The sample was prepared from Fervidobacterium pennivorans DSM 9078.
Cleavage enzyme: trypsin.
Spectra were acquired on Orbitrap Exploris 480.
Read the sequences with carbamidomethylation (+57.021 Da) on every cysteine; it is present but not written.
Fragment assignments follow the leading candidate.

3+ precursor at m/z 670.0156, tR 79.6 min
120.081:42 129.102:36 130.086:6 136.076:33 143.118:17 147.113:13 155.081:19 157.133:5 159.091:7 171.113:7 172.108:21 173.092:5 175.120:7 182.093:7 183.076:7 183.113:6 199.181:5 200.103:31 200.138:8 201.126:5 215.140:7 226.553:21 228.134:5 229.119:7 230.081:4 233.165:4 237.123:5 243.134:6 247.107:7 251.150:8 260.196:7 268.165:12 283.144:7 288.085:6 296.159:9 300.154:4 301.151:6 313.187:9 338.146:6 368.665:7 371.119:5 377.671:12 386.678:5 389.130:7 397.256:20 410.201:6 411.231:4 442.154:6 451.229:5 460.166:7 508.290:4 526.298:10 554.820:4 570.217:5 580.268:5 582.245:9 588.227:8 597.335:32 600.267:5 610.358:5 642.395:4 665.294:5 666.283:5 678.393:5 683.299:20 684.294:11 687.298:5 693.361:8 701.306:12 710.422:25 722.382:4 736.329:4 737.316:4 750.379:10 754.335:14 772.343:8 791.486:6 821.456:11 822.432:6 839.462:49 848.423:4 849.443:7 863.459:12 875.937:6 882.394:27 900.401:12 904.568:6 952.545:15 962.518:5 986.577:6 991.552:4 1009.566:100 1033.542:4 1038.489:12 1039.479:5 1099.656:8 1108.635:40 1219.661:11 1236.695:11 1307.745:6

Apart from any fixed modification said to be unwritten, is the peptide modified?
No.

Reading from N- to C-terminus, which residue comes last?
Lysine, symbol K.

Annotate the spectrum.
147.113 y1 +K
260.196 y2 +L
397.256 y3 +H
526.298 y4 +E
597.335 y5 +A
710.422 y6 +I
839.462 y7 +E
952.545 y8 +I
1009.566 y9 +G
1108.635 y10 +V
554.820 y10++
1236.695 y11 +Q
848.423 y16++
200.103 b2 +QA
313.187 b3 +I
600.267 b6 +DGD
701.306 b7 +T
772.343 b8 +A
900.401 b9 +Q
129.102 y1-H2O
130.086 y1-NH3
508.290 y4-H2O
821.456 y7-H2O
822.432 y7-NH3
411.231 y7-H2O++
991.552 y9-H2O
1219.661 y11-NH3
182.093 b2-H2O
183.076 b2-NH3
296.159 b3-NH3
410.201 b4-H2O
582.245 b6-H2O
683.299 b7-H2O
754.335 b8-H2O
882.394 b9-H2O
1038.489 b11-H2O
172.108 a2
143.118 int(GI-CO)
155.081 int(TA-H2O)
171.113 int(GI)
173.092 int(TA)
200.138 int(QV-CO)
215.140 int(IE-CO)
228.134 int(QV)
229.119 int(ID)
243.134 int(IE)
251.150 int(HL)
300.154 int(AID)
301.151 int(TAQ)
338.146 int(AEH)
389.130 int(DGDT)
451.229 int(IAEH)

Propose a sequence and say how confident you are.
{"QAIDGDTAQVGIEIAEHLK": "near certain, 99%"}

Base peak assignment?
m/z 1009.566: y9, the last 9 residues (GIEIAEHLK), charge 1+.